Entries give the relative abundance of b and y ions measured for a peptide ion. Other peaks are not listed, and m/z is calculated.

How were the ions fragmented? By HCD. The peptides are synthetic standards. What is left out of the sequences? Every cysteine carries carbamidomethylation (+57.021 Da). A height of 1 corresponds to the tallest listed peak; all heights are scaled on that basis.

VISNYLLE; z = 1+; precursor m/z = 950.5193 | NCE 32
577.298(1.00) "b5"; 213.160(0.42) "b2"
690.382(0.24) "b6"; 261.145(0.21) "y2"
414.235(0.20) "b4"; 300.192(0.08) "b3"
537.292(0.04) "y4"; 148.060(0.03) "y1"

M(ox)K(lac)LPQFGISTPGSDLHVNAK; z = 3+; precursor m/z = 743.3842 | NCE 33
1037.537(1.00) "y10"; 348.159(0.56) "b2"
461.243(0.56) "b3"; 890.444(0.50) "b7"
519.272(0.46) "y10^2"; 147.113(0.36) "y1"
686.354(0.35) "b5"; 1225.617(0.28) "y12"
218.150(0.19) "y2"; 568.320(0.17) "y5"
940.485(0.15) "y9"; 445.726(0.13) "b7^2"
884.455(0.13) "y17^2"; 332.193(0.13) "y3"
681.404(0.12) "y6"; 417.215(0.11) "b6^2"
833.423(0.11) "b6"; 343.681(0.11) "b5^2"
1003.528(0.08) "b8"; 431.261(0.07) "y4"
1138.585(0.07) "y11"; 1542.791(0.05) "y15"
883.463(0.05) "y8"; 569.796(0.05) "y11^2"
796.431(0.04) "y7"

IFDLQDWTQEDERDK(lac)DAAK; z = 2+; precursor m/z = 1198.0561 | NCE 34
376.187(1.00) "b3"; 1004.501(0.38) "y8"
1477.677(0.25) "y12"; 1663.756(0.22) "y13"
147.113(0.16) "y1"; 1376.629(0.16) "y11"
261.160(0.15) "b2"; 1778.783(0.14) "y14"
875.458(0.14) "y7"; 289.187(0.13) "y3"
218.150(0.13) "y2"; 604.330(0.10) "y5"
1119.528(0.09) "y9"; 617.329(0.08) "b5"
1010.466(0.08) "y16^2"; 489.271(0.07) "b4"

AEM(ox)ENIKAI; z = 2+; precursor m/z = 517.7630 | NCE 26
834.439(1.00) "y7"; 417.723(0.77) "y7^2"
704.292(0.75) "b6"; 201.087(0.71) "b2"
331.234(0.68) "y3"; 203.139(0.64) "y2"
903.424(0.49) "b8"; 452.216(0.48) "b8^2"
132.102(0.41) "y1"; 687.404(0.41) "y6"
482.244(0.22) "y8^2"; 558.361(0.21) "y5"
348.122(0.20) "b3"; 591.208(0.20) "b5"
416.697(0.18) "b7^2"; 444.318(0.18) "y4"
832.387(0.14) "b7"; 477.165(0.07) "b4"
963.482(0.04) "y8"

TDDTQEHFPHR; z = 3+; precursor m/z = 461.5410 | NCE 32
409.231(1.00) "y3"; 556.299(0.56) "y4"
641.284(0.51) "y10^2"; 583.771(0.48) "y9^2"
175.119(0.47) "y1"; 693.358(0.31) "y5"
526.257(0.29) "y8^2"; 217.082(0.27) "b2"
822.401(0.25) "y6"; 347.183(0.11) "y5^2"
950.459(0.09) "y7"; 312.178(0.07) "y2"
411.704(0.06) "y6^2"; 332.109(0.05) "b3"

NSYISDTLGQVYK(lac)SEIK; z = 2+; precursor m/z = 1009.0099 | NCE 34
365.146(1.00) "b3"; 1123.599(0.58) "y9"
147.113(0.58) "y1"; 202.082(0.39) "b2"
676.388(0.36) "y5"; 1539.790(0.32) "y13"
260.197(0.29) "y2"; 1337.731(0.27) "y11"
1652.874(0.27) "y14"; 839.451(0.25) "y6"
476.271(0.22) "y4"; 938.519(0.19) "y7"

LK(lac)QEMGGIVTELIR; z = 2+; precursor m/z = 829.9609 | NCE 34
1345.714(1.00) "y12"; 957.573(0.89) "y9"
1217.656(0.73) "y11"; 1088.613(0.66) "y10"
314.207(0.53) "b2"; 730.446(0.25) "y6"
175.119(0.23) "y1"; 900.551(0.23) "y8"
631.377(0.18) "y5"; 442.266(0.18) "b3"
401.287(0.11) "y3"; 571.309(0.10) "b4"
843.530(0.07) "y7"; 288.203(0.06) "y2"
530.330(0.06) "y4"; 609.332(0.03) "y11^2"
773.419(0.02) "y13^2"; 929.476(0.02) "b8"
702.349(0.01) "b5"

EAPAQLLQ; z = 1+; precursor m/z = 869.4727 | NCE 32
610.320(1.00) "b6"; 669.393(0.93) "y6"
497.235(0.70) "b5"; 147.076(0.68) "y1"
260.160(0.49) "y2"; 501.303(0.28) "y4"
369.177(0.21) "b4"; 201.087(0.15) "b2"

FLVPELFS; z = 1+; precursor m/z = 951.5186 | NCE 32
592.298(1.00) "y5"; 261.160(0.95) "b2"
253.118(0.12) "y2"; 366.202(0.12) "y3"
360.228(0.11) "b3"; 691.366(0.10) "y6"
586.324(0.09) "b5"; 699.408(0.07) "b6"
495.245(0.04) "y4"; 457.281(0.03) "b4"

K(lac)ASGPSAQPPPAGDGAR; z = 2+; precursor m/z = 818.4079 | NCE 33
740.369(1.00) "y8"; 600.299(0.04) "b6"
175.119(0.04) "y1"; 643.316(0.03) "y7"
546.263(0.03) "y6"; 303.178(0.01) "y3"
370.688(0.01) "y8^2"; 416.214(0.01) "b4"
272.160(0.01) "b2"; 359.193(0.01) "b3"
513.267(0.01) "b5"